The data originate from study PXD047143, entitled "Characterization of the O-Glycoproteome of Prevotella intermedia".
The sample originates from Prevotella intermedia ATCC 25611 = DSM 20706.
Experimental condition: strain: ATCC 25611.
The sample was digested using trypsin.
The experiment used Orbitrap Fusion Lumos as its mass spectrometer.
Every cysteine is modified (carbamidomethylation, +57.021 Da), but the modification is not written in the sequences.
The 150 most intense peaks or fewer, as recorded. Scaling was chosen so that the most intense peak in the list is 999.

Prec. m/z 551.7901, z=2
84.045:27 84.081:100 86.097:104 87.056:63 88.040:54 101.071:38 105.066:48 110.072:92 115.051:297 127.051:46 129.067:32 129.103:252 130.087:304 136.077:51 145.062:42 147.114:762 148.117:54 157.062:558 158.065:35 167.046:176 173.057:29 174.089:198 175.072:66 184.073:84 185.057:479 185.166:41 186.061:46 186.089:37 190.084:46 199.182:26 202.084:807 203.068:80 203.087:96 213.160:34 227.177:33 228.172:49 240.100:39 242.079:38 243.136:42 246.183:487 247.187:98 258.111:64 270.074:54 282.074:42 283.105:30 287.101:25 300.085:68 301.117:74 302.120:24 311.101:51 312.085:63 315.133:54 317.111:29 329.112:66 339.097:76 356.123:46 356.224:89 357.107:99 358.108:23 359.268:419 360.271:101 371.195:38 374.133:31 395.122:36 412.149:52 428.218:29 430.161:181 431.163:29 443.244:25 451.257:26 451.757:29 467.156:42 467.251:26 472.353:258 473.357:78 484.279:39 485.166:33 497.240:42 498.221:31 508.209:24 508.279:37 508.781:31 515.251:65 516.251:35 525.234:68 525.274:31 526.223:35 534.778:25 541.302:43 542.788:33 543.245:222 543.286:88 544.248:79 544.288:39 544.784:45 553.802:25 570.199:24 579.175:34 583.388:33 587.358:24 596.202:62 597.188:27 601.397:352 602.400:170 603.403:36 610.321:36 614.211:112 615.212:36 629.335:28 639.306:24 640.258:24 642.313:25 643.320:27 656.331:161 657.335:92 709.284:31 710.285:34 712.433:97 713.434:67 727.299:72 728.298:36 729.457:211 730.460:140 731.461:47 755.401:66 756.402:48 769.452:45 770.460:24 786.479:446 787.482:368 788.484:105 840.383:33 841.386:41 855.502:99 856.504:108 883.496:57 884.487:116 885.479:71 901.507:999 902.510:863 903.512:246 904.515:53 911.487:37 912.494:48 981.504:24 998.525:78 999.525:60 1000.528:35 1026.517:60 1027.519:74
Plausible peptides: {"SNN(+0.98)GQEIIVK": "99%"}
Mods: deamidation on N3
Elemental formula: C46H79N13O18
Calculated monoisotopic mass: 1101.5666 Da
Error: -0.9 ppm
Explained intensity: 73%
Protein: Phospho-N-acetylmuramoyl-pentapeptide-transferase (mraY, A0A2M8M9N1)
Taxon: Prevotella intermedia
Neutral mass: 1101.566 Da
Peak annotations:
E-H2O immonium	84.05
K-NH3 immonium	84.08
L/I immonium	86.10
N immonium	87.06
Q immonium	101.07
y1-H2O	129.10
y1-NH3	130.09
internal N(+0.98)G-CO	145.06
y1	147.11
y1+i	148.12
internal N(+0.98)G	173.06
a2	174.09
b2-H2O	184.07
b2-NH3	185.06
internal IV-CO	185.17
b2-NH3+i	186.06
internal GQ	186.09
internal II-CO	199.18
b2	202.08
b2+i	203.09
internal IV	213.16
internal II	227.18
y2-H2O	228.17
internal QE-H2O	240.10
internal EI	243.14
y2	246.18
y2+i	247.19
internal QE	258.11
internal NN(+0.98)G	287.10
b3-NH3	300.09
internal N(+0.98)GQ	301.12
internal N(+0.98)GQ+i	302.12
internal GQE	315.13
b3	317.11
b4-H2O	356.12
y6-H2O(2+)	356.22
b4-NH3	357.11
b4-NH3+i	358.11
y3	359.27
y3+i	360.27
internal QEI	371.20
b4	374.13
internal GQEI	428.22
internal N(+0.98)GQE	430.16
internal N(+0.98)GQE+i	431.16
y8(2+)	451.26
y8(2+)+i	451.76
y4	472.35
y4+i	473.36
internal QEII	484.28
b5-NH3	485.17
y9(2+)	508.28
y9(2+)+i	508.78
prec-H2O(2+)	542.79
prec-NH3(2+)	543.29
y5-H2O	583.39
y5	601.40
y5+i	602.40
y5+2i	603.40
b6-NH3	614.21
b6-NH3+i	615.21
y6-NH3	712.43
y6-NH3+i	713.43
b7-NH3	727.30
b7-NH3+i	728.30
y6	729.46
y6+i	730.46
y6+2i	731.46
y7-NH3	769.45
y7-NH3+i	770.46
y7	786.48
y7+i	787.48
y7+2i	788.48
b8-NH3	840.38
y8-H2O	883.50
y8-NH3	884.49
y8	901.51
y8+i	902.51
y8+2i	903.51
y8+3i	904.52
y9-NH3	998.53
y9-NH3+i	999.53
y9-NH3+2i	1000.53